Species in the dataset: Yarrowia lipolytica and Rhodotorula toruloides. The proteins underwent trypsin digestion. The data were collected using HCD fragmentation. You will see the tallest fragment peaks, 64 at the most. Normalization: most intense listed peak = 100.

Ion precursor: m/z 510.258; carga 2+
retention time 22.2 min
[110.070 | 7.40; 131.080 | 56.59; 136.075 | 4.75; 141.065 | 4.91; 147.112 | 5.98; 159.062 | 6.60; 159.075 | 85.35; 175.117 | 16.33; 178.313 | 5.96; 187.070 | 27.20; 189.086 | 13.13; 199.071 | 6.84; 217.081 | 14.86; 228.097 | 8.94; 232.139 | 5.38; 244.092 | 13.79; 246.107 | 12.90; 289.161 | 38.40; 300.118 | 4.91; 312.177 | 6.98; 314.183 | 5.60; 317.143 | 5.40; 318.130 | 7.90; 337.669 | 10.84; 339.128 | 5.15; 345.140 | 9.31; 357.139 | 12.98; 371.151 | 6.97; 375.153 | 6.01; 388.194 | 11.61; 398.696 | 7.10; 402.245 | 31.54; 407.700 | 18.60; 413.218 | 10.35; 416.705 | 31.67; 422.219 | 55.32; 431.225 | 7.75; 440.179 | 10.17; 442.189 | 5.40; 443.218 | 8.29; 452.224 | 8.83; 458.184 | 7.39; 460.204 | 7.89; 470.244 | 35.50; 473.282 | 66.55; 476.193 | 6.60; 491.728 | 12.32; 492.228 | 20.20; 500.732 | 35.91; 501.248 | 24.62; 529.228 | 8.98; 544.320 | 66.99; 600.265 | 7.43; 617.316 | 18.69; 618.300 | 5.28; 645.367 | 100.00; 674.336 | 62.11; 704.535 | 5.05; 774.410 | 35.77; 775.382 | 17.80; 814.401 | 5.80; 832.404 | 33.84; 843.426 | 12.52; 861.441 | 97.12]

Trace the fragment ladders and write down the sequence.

The 2+ precursor at m/z 510.258 corresponds to a neutral mass of 1018.501 Da.

y ladder, read from the C-terminal end, beginning with water plus a proton (19.018):
y1 175.117: +156.099 = R
y2 232.139: +57.022 = G
y3 289.161: +57.022 = G
y4 402.245: +113.084 = L/I
y5 473.282: +71.037 = A
y6 544.320: +71.038 = A
y7 645.367: +101.047 = T
y8 774.410: +129.043 = E
y9 861.441: +87.031 = S
From the final y ion to the full peptide (MH+): 158.07 = possibly A + S, or G + T (order not shown)

The b ladder begins at 1.007 (a proton) and is read from the N-terminus:
b2 159.075: +158.068 = possibly A + S, or G + T (order not shown)
b3 246.107: +87.032 = S
b4 375.153: +129.046 = E
b5 476.193: +101.040 = T

Together the steps give <158.068>SETAALGGR, with each open stretch written as its mass. L stands for leucine or isoleucine, which have the same mass.

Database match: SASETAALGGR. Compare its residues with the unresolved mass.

158.068 Da is SA, whose residues add up to 158.069.
The peptide's calculated mass is 1018.504 Da.

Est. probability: 99%
Identified fragments: 175.12 y1; 232.14 y2; 289.16 y3; 402.25 y4; 473.28 y5; 544.32 y6; 645.37 y7; 774.41 y8; 861.44 y9; 431.23 y9(2+); 159.08 b2; 246.11 b3; 375.15 b4; 476.19 b5; 314.18 y7-18(2+); 843.43 y9-18; 422.22 y9-18(2+); 141.07 b2-18; 228.10 b3-18; 357.14 b4-18; 458.18 b5-18; 529.23 b6-18; 600.27 b7-18; 131.08 a2; 501.25 precursor-18(2+); 189.09 int. SE-28; 199.07 int. SE-18; 217.08 int. SE; 300.12 int. SET-18; 318.13 int. SET